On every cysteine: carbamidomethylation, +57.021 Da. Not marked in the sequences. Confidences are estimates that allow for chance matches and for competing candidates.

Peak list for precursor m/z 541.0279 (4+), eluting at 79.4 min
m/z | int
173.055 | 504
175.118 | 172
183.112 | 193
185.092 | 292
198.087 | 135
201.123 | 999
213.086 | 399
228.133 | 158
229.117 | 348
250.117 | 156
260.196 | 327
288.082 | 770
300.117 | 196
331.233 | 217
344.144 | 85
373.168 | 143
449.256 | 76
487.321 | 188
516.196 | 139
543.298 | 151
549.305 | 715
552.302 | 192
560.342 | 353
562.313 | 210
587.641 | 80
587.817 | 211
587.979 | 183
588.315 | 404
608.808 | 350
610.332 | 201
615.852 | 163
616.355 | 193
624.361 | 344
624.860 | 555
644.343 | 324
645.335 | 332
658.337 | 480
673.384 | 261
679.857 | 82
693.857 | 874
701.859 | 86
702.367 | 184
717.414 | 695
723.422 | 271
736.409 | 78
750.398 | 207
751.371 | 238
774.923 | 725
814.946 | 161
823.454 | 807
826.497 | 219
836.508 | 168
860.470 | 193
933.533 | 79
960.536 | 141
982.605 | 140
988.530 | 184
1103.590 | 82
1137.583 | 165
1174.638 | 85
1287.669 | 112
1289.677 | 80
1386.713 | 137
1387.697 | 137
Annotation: [(173.055, "b2"), (228.133, "int. GVA"), (260.196, "y2"), (288.082, "b3"), (300.117, "int. PDS"), (331.233, "y3"), (344.144, "int. DLD"), (487.321, "y5"), (516.196, "b5"), (549.305, "y15+++"), (560.342, "y10++"), (587.641, "y16+++"), (615.852, "y11-NH3++"), (616.355, "y6"), (624.361, "y11++"), (717.414, "y13++"), (774.923, "y14++"), (814.946, "y15-NH3++"), (823.454, "y15++"), (826.497, "y8"), (982.605, "y9")]
Peptide matches:
- N[Deamidated]GDLDPDSVQHRPLEGVAIK (strong)
Modified residues: deamidation on N1 | Formula: C92H149N27O33 | Intensity explained: 41% | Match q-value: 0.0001 | Order not fixed by the main ion series: N1-G2, S8-V9, P13-L14, G16-V17, I19-K20

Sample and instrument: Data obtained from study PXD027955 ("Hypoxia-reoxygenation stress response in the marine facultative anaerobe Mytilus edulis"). Source organism: Mytilus edulis. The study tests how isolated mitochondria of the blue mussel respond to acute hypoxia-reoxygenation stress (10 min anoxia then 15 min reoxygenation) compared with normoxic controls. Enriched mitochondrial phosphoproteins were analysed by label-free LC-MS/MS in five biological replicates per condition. Conditions of this sample: material: digestive gland mitochondria; extract: phosphoprotein enrichment; treatment: normoxic control. The protease here was trypsin. Acquisition instrument: Q Exactive.